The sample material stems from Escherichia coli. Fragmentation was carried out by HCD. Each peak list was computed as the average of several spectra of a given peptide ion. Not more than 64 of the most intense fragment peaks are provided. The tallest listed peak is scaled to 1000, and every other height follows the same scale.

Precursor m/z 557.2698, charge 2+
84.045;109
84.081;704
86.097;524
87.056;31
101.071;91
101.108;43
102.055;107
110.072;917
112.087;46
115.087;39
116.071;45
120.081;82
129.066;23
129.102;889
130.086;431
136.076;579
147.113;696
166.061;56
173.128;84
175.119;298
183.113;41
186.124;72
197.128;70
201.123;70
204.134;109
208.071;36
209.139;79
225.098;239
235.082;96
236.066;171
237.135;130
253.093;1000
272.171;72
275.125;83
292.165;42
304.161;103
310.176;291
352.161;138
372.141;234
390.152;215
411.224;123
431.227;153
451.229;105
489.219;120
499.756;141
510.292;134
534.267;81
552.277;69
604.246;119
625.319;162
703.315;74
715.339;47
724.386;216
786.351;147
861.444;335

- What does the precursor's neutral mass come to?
  Take the m/z, subtract 1.00728, multiply what remains by 2, and you get 1112.525 Da.

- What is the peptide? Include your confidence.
  1. DHHVDVTYK [99%]

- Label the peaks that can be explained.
  84.081 [Imm-K-17], 101.108 [Imm-K], 110.072 [Imm-H], 129.102 [y1-18], 130.086 [y1-17], 136.076 [Imm-Y], 147.113 [y1], 173.128 [internal VT-28], 183.113 [internal VT-18], 201.123 [internal VT], 209.139 [internal HV-28], 225.098 [a2], 235.082 [b2-18], 237.135 [internal HV], 253.093 [b2], 275.125 [internal HH], 292.165 [y2-18], 304.161 [y5-18^2], 310.176 [y2], 352.161 [b6^2], 372.141 [b3-18], 390.152 [b3], 411.224 [y3], 431.227 [y7^2], 451.229 [internal HVDV], 489.219 [b4], 499.756 [y8^2], 510.292 [y4], 604.246 [b5], 625.319 [y5], 703.315 [b6], 724.386 [y6], 786.351 [b7-18], 861.444 [y7]

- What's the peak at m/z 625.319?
  The signal at m/z 625.319 corresponds to y5, namely the last 5 residues (DVTYK), charge 1+.

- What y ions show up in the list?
  y1, y2, y3, y4, y5, y6, y7 and y8.

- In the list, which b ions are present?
  b2, b3, b4, b5 and b6.

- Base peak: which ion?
  The peak at m/z 253.093 belongs to b2, i.e. the first 2 residues (DH), charge 1+.